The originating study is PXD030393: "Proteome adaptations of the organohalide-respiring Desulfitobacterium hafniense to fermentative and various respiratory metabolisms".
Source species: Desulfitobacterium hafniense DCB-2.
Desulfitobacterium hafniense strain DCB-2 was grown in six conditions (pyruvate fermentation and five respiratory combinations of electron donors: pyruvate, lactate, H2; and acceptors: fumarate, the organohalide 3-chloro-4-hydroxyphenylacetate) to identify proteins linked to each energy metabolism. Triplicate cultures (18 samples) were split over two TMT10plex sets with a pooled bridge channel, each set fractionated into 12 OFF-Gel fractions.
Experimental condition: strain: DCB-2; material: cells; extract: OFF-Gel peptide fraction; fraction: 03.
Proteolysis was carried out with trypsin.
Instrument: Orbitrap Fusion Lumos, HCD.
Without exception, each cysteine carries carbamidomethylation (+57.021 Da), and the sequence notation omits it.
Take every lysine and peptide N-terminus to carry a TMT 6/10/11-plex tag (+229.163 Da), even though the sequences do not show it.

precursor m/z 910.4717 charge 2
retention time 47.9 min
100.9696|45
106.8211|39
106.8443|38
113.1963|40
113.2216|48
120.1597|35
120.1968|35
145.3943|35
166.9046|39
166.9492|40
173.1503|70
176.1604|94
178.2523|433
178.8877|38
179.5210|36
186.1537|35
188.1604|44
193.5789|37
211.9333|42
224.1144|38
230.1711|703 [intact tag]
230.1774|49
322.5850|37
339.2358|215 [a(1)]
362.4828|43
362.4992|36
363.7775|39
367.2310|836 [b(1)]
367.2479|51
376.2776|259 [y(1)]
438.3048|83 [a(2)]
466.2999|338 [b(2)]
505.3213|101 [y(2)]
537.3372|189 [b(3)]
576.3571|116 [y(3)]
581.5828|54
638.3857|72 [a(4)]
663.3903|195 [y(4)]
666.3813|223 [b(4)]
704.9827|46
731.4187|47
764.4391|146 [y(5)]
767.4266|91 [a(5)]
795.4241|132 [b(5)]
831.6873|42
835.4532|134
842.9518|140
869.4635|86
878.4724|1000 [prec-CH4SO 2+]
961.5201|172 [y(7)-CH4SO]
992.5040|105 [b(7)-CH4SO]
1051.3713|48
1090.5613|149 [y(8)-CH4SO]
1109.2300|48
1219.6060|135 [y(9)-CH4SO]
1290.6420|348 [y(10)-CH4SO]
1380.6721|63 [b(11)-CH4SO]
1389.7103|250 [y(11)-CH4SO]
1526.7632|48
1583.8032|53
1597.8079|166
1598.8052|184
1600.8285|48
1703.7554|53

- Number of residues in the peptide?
  Its length is 12 residues.

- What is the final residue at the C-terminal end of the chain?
  Lysine (K)

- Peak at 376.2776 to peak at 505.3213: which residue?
  The distance between the peaks is 129.0437, which fits the residue mass of glutamate (E), 129.0426.

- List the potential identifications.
  HVAEEM(ox)NTSAEK - firm, 99%

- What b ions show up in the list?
  b1, b2, b3, b4 and b5.

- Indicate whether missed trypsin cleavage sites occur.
  No, none.